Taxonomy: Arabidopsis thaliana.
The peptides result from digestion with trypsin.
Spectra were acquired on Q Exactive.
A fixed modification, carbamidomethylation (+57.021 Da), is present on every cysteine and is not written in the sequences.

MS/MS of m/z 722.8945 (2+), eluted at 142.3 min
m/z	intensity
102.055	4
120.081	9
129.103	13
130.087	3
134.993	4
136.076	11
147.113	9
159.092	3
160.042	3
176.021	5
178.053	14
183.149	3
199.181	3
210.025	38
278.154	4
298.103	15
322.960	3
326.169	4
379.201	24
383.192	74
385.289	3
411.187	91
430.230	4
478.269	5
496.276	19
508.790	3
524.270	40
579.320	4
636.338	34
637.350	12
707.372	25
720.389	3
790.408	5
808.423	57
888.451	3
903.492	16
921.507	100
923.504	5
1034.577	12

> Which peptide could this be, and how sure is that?
(pyro)-QADLILTAGTVTMK
ID confidence: 90%

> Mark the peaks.
921.507 is y9, 411.187 is b4, 383.192 is a4, 808.423 is y8, 524.270 is b5, 636.338 is y6, 707.372 is y7, 379.201 is y3, 496.276 is a5, 903.492 is y9-H2O, 298.103 is b3, 129.103 is y1-H2O, 637.350 is b6, 147.113 is y1, 790.408 is y8-H2O, 478.269 is y4, 579.320 is y5, 278.154 is y2, 720.389 is b7-H2O, 508.790 is y10-H2O++, 130.087 is y1-NH3

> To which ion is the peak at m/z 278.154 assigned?
The identity of the m/z 278.154 peak is y2: the last 2 residues (MK), charge 1+.

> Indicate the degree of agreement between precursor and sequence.
Compared with the calculated m/z (722.8894), the error amounts to +7.0 ppm.

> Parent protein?
NAD(P)H-quinone oxidoreductase subunit K, chloroplastic (ndhK, P56756), residues 71 to 84.

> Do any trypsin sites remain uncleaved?
The peptide contains none.